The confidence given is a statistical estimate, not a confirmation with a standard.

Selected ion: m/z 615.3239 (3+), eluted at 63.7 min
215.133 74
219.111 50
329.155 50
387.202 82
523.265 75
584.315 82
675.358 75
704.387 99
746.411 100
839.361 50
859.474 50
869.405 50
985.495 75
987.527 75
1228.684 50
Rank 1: LDNGALLC[+57.0215]QLAATVQEK
Reliability: high, 90%
PTMs: carbamidomethylation on C8 | Molecular formula: C78H134N22O27S | Theoretical neutral mass: 1842.9509 Da | Precursor error: -0.6 ppm | Intensity explained: 37% | Observed mass: 1842.950 Da
Ion assignments:
584.32 → b6
675.36 → y6
746.41 → y7
859.47 → y8
985.50 → b9

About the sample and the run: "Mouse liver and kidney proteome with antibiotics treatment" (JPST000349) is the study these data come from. The sample comes from Mus musculus. The sample: material: kidney. Proteolytic enzyme: trypsin. These spectra were measured on TripleTOF 5600.